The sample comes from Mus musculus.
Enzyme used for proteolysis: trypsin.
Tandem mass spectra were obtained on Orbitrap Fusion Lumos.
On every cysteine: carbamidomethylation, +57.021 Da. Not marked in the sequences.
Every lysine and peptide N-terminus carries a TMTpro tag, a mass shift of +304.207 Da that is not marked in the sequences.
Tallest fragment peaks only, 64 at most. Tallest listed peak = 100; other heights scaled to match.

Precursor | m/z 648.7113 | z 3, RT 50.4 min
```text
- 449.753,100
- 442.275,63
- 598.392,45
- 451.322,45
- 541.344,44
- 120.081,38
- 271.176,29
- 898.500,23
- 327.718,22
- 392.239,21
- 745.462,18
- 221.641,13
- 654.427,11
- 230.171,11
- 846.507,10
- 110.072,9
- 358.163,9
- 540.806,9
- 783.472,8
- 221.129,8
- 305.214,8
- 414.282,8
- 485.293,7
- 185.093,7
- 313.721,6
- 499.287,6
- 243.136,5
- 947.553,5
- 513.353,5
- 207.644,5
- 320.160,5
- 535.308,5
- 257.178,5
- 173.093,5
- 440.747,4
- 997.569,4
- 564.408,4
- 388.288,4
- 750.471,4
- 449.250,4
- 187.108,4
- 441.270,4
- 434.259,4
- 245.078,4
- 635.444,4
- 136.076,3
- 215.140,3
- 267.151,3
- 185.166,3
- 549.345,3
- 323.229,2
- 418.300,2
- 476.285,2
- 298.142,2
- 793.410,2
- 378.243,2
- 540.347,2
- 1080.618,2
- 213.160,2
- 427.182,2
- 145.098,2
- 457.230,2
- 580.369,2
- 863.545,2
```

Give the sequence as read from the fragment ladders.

Neutral precursor mass: 1943.112 Da, from m/z 648.7113 at charge 3+.

In the y series, reading runs from the C-terminus and begins at water plus a proton (19.018):
y1 451.322: +432.304 = K(+304.21)
y2 598.392: +147.070 = F
y3 745.462: +147.070 = F
y4 846.507: +101.045 = T
y5 947.553: +101.046 = T
Last y ion to MH+: 996.57 = residues left unassigned

Beginning at a proton (1.007), read the b ions from the N-terminus:
b1 442.275: +441.268 = H with the terminal +304.21
b2 541.344: +99.069 = V
b3 654.427: +113.083 = L/I
b4 783.472: +129.045 = E
b5 898.500: +115.028 = D
b6 997.569: +99.069 = V

The spectrum is assigned to HVLEDVTTFFK, calculated mass 1943.101 Da. These steps cannot tell L from I.

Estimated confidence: 0.99
Fragment matches: y1 451.32, y2 598.39, y3 745.46, y4 846.51, y5 947.55, b1 442.28, b1²⁺ 221.64, b2 541.34, b2²⁺ 271.18, b3 654.43, b3²⁺ 327.72, b4 783.47, b4²⁺ 392.24, b5 898.50, b5²⁺ 449.75, b6 997.57, b6²⁺ 499.29, b5-H2O²⁺ 440.75, b7-H2O²⁺ 540.81, a1 414.28, a2 513.35, internal VL-CO 185.17, internal VL 213.16, internal LE-CO 215.14, internal LE 243.14, internal ED 245.08, internal LED 358.16, internal VLED 457.23, H immonium 110.07, F immonium 120.08, whole tag 305.21